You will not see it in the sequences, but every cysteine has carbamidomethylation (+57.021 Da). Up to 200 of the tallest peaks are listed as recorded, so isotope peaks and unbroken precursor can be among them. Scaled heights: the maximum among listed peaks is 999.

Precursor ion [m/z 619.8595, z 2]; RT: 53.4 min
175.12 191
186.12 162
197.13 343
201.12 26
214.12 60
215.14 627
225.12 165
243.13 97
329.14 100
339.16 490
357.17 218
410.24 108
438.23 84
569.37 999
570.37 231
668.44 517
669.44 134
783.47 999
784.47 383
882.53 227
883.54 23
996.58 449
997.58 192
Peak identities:
175.12 y1
186.12 int NV-CO
197.13 int VP
214.12 int NV
215.14 a2
225.12 b2-H2O
243.13 b2
329.14 int NVN[+0.9840]
339.16 b3-H2O
357.17 b3
438.23 b4-H2O
569.37 y5
570.37 y5 iso1
668.44 y6
669.44 y6 iso1
783.47 y7
784.47 y7 iso1
882.53 y8
883.54 y8 iso1
996.58 y9
997.58 y9 iso1
Suggested sequence: EINVN[+0.9840]VPVVVR
P(correct): 99%
Other candidates: none
Theoretical neutral mass: 1237.7030 Da
Precursor error: +1.1 ppm
Share of listed intensity explained: 98%
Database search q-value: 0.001
Precursor neutral mass: 1237.704 Da
Order taken from the database: E1-I2, P7-V10

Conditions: The peptides come from proteins digested with trypsin. Analysis was carried out on Q Exactive.